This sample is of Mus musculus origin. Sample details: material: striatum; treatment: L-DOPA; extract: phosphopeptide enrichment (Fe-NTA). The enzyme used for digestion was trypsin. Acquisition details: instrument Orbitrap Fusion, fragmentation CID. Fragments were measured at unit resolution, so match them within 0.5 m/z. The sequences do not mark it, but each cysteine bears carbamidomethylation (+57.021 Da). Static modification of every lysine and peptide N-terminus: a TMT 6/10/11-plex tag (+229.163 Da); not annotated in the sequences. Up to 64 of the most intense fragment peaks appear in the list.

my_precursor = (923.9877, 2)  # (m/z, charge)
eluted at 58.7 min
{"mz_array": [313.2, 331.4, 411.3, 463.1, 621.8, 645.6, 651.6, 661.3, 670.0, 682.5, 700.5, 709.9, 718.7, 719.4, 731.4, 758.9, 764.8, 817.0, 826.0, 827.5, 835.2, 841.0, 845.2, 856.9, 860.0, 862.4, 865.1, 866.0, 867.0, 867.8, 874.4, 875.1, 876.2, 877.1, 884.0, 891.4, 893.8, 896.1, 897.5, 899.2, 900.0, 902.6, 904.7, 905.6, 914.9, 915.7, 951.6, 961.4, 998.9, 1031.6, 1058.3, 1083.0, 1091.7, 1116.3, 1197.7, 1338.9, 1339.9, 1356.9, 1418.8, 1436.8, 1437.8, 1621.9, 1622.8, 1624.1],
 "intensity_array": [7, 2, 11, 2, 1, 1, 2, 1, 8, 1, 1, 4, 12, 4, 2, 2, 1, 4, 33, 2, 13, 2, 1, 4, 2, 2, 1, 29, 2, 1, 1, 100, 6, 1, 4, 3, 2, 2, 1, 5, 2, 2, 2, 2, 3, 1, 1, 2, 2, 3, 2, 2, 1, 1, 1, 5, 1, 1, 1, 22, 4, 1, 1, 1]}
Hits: {"T[+79.9663]PPKSPS[+79.9663]ASK": "50%", "T[+79.9663]PPKS[+79.9663]PSASK": "35%", "T[+79.9663]PPKSPSAS[+79.9663]K": "15%"}
These differ only in where the modification sits.
Protein: Microtubule-associated protein tau (Mapt, P10637); Residues: 523-532; Taxon: Mus musculus
Assigned peaks, taking the likeliest candidate:
b1 411.3
y9-H3PO4^2 670.0
y5-H3PO4 700.5
y9-H2O^2 709.9
y9^2 718.7
precursor-H3PO4^2 875.1
precursor-H2O^2 914.9
b5-H3PO4 951.6
b5-H2O 1031.6
y9-H3PO4 1338.9
y9-H3PO4 isotope 1339.9
y9 1436.8
y9 isotope 1437.8